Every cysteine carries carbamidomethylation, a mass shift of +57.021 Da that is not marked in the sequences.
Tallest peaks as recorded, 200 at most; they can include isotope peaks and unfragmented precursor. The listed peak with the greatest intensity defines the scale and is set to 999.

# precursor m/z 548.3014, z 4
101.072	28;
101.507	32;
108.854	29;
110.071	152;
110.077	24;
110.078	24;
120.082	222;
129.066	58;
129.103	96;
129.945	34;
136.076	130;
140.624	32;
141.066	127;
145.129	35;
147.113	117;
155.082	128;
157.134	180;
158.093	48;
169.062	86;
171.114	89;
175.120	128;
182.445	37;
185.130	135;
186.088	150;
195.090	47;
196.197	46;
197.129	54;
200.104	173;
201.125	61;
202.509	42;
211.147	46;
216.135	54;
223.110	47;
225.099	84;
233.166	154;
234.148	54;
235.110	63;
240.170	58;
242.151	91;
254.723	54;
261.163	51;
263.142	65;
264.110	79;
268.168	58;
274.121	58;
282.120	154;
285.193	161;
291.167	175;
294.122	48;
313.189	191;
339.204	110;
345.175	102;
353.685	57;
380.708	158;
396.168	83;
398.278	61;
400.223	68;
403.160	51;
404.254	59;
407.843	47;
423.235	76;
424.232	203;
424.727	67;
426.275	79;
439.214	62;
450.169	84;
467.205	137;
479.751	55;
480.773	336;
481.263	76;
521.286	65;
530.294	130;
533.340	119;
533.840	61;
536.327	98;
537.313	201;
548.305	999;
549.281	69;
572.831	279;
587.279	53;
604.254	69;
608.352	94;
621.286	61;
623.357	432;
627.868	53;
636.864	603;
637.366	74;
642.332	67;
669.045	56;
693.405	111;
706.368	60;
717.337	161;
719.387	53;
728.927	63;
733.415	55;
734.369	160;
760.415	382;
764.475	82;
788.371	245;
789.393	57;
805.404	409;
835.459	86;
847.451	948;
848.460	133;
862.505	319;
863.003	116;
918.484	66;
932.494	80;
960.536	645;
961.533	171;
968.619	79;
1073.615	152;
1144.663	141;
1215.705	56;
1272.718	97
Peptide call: ANSGHPGIALGAAIISHSLFTR (90%)
Modified residues: none
Elemental formula: C97H156N30O28
Precursor mass error: +2.7 ppm
Share of listed intensity explained: 77%
Measured neutral mass: 2189.176 Da
Stretches of unproven order: A1-N2, S3-H5, P6-G7, F20-T21
Peak annotations: 101.072 is int GA-CO; 110.071 is imm. H; 120.082 is imm. F; 129.066 is int GA; 155.082 is int PG; 157.134 is int IA-CO; 158.093 is a2; 169.062 is b2-NH3; 171.114 is int GI; 175.120 is y1; 185.130 is int IA; 186.088 is b2; 195.090 is int GH; 200.104 is int GAA; 201.125 is int IS; 225.099 is b5-H2O^2+; 233.166 is int LF-CO; 242.151 is int GIA; 261.163 is int LF; 264.110 is int SGH-H2O; 268.168 is int PGI; 274.121 is b6-NH3^2+; 282.120 is int SGH; 313.189 is int ALGA; 339.204 is int PGIA; 380.708 is y6^2+; 396.168 is int NSGH; 423.235 is y3; 424.232 is y7^2+; 450.169 is b5-NH3; 467.205 is b5; 479.751 is b11-NH3^2+; 480.773 is y8^2+; 536.327 is y4; 537.313 is y9^2+; 548.305 is parent^4+; 572.831 is y10^2+; 604.254 is b7-NH3; 608.352 is y11^2+; 621.286 is b7; 623.357 is y5; 627.868 is y12-H2O^2+; 636.864 is y12^2+; 637.366 is y12^2+ isotope; 669.045 is y20^3+; 693.405 is y13^2+; 706.368 is a8; 717.337 is b8-NH3; 728.927 is y14^2+; 734.369 is b8; 760.415 is y6; 788.371 is b9-NH3; 805.404 is b9; 847.451 is y7; 848.460 is y7 isotope; 862.505 is y17^2+; 863.003 is y17^2+ isotope; 918.484 is b10; 960.536 is y8; 961.533 is y8 isotope; 1073.615 is y9; 1144.663 is y10; 1215.705 is y11; 1272.718 is y12

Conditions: The protease here was trypsin. Run on Orbitrap Fusion Lumos, fragmented with HCD.